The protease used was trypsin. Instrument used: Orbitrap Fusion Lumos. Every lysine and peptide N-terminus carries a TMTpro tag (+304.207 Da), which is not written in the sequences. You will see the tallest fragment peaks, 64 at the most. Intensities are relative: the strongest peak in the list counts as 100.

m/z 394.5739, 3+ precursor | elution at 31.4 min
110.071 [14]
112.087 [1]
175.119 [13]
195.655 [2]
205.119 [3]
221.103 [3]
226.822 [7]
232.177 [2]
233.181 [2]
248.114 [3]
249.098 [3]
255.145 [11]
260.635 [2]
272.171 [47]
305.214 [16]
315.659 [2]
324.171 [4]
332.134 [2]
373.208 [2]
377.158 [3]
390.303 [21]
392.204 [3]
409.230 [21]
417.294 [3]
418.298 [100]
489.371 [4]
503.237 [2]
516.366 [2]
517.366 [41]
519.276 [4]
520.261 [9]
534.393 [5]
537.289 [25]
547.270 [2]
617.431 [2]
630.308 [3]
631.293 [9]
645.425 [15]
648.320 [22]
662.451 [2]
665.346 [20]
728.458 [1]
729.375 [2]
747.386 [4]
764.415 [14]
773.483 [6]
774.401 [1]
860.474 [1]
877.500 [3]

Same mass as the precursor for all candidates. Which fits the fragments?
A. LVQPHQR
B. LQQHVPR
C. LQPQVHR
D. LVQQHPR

Answer: D (LVQQHPR).

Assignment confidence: near certain, 99%
Peak labels: 175.119 = y1, 272.171 = y2, 409.230 = y3, 205.119 = y3^2, 537.289 = y4, 665.346 = y5, 764.415 = y6, 418.298 = b1, 517.366 = b2, 645.425 = b3, 773.483 = b4, 255.145 = y2-NH3, 392.204 = y3-NH3, 519.276 = y4-H2O, 520.261 = y4-NH3, 260.635 = y4-NH3^2, 648.320 = y5-NH3, 747.386 = y6-NH3, 390.303 = a1, 489.371 = a2, 617.431 = a3, 110.071 = imm(H), 112.087 = imm(R-NH3), 305.214 = tag ion